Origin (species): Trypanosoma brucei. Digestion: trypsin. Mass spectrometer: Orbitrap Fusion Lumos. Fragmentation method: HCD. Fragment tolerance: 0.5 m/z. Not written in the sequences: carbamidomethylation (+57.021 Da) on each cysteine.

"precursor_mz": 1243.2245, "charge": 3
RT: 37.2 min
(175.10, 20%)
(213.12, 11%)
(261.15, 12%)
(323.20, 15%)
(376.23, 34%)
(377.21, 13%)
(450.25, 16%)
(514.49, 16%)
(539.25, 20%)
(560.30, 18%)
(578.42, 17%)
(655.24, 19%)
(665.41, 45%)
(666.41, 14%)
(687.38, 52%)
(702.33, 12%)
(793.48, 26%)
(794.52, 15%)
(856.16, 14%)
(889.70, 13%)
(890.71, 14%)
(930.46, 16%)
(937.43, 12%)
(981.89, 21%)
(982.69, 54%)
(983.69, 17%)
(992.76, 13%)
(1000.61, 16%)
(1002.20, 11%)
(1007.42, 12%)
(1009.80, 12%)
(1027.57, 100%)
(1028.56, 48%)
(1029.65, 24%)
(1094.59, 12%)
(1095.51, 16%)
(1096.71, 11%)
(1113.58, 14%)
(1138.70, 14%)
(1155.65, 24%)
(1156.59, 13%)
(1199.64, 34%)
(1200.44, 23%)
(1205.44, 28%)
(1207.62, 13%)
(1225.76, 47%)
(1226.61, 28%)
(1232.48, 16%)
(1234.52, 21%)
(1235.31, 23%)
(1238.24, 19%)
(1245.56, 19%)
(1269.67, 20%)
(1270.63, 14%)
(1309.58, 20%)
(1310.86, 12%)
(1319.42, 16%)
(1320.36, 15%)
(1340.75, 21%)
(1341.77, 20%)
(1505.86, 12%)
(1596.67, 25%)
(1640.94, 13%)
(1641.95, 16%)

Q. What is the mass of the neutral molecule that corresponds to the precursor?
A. Mass (neutral) 3726.652 Da, computed as (m/z − 1.00728) × 3.

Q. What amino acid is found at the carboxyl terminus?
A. Residue: arginine (R).

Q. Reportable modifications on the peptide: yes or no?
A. None to report.

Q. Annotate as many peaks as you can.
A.
  175.10 y1+
  213.12 b2+
  376.23 b3+
  450.25 y3+
  514.49 y8++
  539.25 b4+
  560.30 y4-H2O+
  578.42 y4+
  665.41 y5+
  666.41 y5+ 13C
  702.33 b5+
  793.48 y6+
  794.52 y6+ 13C
  856.16 y14++
  930.46 y7+
  937.43 y15++
  1000.61 b15-H2O++
  1009.80 b15++ or y24+++
  1027.57 y8+
  1028.56 y8+ 13C
  1155.65 y9+
  1156.59 y9+ 13C
  1269.67 y10+
  1270.63 y10+ 13C
  1319.42 y21++
  1340.75 y11+
  1341.77 y11+ 13C

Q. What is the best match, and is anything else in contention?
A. DPYYYNQFHNQQQQYNQQANQPHQSQQFR [almost certain]

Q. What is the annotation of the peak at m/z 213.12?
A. m/z 213.12, ion b2+, the first 2 residues (DP), charge 1+.

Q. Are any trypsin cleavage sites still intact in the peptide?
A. No missed sites.

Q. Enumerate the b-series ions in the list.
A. b2, b3, b4 and b5.